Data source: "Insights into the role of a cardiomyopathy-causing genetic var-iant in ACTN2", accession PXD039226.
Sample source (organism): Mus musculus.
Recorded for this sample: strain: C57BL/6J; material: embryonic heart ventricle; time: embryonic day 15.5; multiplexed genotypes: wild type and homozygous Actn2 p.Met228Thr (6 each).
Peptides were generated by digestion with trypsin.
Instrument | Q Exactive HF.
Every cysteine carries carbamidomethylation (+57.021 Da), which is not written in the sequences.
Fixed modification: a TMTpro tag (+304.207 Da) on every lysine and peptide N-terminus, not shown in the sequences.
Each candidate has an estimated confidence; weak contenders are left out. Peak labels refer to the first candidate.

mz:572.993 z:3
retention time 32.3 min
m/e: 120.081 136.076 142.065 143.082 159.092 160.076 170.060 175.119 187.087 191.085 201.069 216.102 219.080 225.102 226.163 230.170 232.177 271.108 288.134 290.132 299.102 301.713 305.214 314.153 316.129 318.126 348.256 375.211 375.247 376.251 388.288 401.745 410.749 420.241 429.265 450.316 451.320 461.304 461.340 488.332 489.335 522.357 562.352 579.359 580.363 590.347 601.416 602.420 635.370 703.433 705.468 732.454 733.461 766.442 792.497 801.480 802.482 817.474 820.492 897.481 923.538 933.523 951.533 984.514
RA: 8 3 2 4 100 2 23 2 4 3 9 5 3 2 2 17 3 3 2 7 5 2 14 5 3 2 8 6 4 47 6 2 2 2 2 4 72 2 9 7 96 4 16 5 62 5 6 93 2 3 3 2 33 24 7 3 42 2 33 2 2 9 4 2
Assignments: immonium W at 159.092; b2 at 489.335; b3 at 602.420; y1 at 451.320; y2 at 580.363; b1 at 376.251; b5-H2O at 802.482; b4 at 733.461; b5 at 820.492; y3 at 766.442; y2-H2O at 562.352; cleaved tag at 305.214; b6-H2O at 933.523; int. MS-H2O at 201.069; a2 at 461.340; a1 at 348.256; int. MW-CO at 290.132; a5 at 792.497; y3-NH3 2+ at 375.211; b6 at 951.533; int. MS at 219.080; a4 at 705.468; int. MS-CO at 191.085; int. WE at 316.129; int. MW at 318.126; y4 at 897.481; int. WE-CO at 288.134; y5 at 984.514; a6 at 923.538; y1 2+ at 226.163
Top candidate: AIIMSMWEK, probability 0.99
Calculated monoisotopic mass: 1715.9600 Da | Intensity explained: 83% | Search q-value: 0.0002 | Protein: Hemoglobin subunit zeta (Hbz, P06467) | Protein's organism: Mus musculus | Observed mass: 1715.957 Da | Residues the ladder does not order: none